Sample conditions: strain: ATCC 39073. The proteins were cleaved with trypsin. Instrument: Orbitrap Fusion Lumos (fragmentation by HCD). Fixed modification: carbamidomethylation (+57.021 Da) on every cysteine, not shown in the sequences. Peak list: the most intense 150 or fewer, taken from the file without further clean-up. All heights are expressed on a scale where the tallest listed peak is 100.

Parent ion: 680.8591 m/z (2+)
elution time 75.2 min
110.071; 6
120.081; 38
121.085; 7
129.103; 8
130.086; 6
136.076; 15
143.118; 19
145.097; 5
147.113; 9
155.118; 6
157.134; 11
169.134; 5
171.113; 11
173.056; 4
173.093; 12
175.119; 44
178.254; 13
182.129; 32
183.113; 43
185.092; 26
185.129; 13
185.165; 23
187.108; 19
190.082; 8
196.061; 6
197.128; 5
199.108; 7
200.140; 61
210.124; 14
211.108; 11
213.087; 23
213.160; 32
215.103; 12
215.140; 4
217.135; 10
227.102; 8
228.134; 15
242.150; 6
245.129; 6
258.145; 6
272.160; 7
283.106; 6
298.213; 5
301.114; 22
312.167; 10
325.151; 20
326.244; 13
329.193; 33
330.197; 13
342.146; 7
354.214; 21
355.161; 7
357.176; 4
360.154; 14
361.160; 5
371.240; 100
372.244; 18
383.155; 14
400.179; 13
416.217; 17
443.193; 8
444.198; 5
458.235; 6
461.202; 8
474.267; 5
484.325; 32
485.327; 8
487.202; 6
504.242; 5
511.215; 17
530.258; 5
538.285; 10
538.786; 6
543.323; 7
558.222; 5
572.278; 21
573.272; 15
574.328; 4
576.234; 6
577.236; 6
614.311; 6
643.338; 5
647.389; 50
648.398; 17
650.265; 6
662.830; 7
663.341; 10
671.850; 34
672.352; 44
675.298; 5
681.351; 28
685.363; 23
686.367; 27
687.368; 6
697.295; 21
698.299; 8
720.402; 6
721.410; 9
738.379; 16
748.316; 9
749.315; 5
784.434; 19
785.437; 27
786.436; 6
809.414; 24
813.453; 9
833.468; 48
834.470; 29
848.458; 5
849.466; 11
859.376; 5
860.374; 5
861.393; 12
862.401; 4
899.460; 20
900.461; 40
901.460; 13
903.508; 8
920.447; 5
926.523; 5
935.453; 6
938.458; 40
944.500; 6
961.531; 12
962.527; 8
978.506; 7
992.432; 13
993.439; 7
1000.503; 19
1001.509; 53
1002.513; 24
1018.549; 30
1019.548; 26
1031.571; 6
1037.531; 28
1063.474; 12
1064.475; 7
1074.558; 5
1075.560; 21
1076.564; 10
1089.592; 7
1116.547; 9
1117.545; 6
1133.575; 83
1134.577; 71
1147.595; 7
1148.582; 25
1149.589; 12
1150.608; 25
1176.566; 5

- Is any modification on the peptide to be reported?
  Yes, namely deamidation on N3.

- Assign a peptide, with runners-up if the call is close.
  1. QVN[Deamidated]GQWYIPVR - very likely

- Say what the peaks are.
  371.240 (y3) | 1133.575 (y9) | 1134.577 (y9 M+1) | 200.140 (a2) | 647.389 (y5) | 833.468 (y6) | 175.119 (y1) | 672.352 (precursor-H2O²⁺ M+1) | 671.850 (precursor-H2O²⁺) | 484.325 (y4) | 1018.549 (y8) | 834.470 (y6 M+1) | 1019.548 (y8 M+1) | 301.114 (int(N[Deamidated]GQ)) | 354.214 (y3-NH3) | 697.295 (b6-NH3) | 325.151 (b3-H2O) | 187.108 (int(VN[Deamidated]-CO)) | 372.244 (y3 M+1) | 511.215 (b5-NH3) | 648.398 (y5 M+1) | 228.134 (b2) | 136.076 (immonium Y) | 210.124 (b2-H2O) | 383.155 (b4-NH3) | 400.179 (b4) | 961.531 (y7) | 215.103 (int(VN[Deamidated])) | 211.108 (b2-NH3) | 1116.547 (y9-NH3) | 698.299 (b6-NH3 M+1) | 485.327 (y4 M+1) | 962.527 (y7 M+1) | 944.500 (y7-NH3) | 1117.545 (y9-NH3 M+1) | 197.128 (int(PV)) | 859.376 (b7-H2O) | 860.374 (b7-H2O M+1) | 169.134 (int(PV-CO)) | 173.056 (int(N[Deamidated]G))

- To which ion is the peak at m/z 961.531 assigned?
  m/z 961.531 is labelled y7, which refers to the last 7 residues (QWYIPVR), charge 1+.

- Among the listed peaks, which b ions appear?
  b2 and b4.

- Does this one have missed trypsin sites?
  No.